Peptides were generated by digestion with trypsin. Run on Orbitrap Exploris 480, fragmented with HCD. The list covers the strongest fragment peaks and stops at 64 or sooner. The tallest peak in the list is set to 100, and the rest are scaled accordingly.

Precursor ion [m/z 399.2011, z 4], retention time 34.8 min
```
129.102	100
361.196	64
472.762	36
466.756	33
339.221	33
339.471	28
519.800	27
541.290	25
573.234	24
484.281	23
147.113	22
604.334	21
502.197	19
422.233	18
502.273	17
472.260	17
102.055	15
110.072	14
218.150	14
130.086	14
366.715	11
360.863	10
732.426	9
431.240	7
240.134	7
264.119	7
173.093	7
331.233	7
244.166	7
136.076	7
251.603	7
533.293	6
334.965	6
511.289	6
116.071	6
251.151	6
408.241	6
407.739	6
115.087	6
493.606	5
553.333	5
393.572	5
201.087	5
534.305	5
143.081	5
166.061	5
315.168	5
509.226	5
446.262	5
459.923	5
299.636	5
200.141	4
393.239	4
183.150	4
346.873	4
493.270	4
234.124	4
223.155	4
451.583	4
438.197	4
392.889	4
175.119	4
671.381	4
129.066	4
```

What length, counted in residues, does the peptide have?
Peptide length = 15 residues.

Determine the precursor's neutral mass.
The m/z less the proton mass (1.00728), all multiplied by 4, is 1592.775 Da.

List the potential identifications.
EM[Oxidation]KDAAAEKASDIAK
How sure: high, 99%

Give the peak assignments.
129.102 -> y1-H2O; 466.756 -> y9++; 573.234 -> b5-H2O; 147.113 -> y1; 604.334 -> y6; 502.197 -> b4-H2O; 422.233 -> y8-H2O++; 502.273 -> y10++; 102.055 -> a1; 218.150 -> y2; 130.086 -> y1-NH3; 366.715 -> y7++; 732.426 -> y7; 431.240 -> y8++; 331.233 -> y3; 251.603 -> b4-H2O++; 533.293 -> y5; 315.168 -> KDA internal; 446.262 -> y4; 200.141 -> y2-H2O; 493.270 -> y10-H2O++

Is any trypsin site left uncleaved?
The number of missed sites is 2: after K3 and K9.

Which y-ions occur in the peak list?
y1, y2, y3, y4, y5, y6, y7, y8, y9 and y10.

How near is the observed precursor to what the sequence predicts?
Compared with the calculated m/z (399.2002), the error amounts to +2.3 ppm.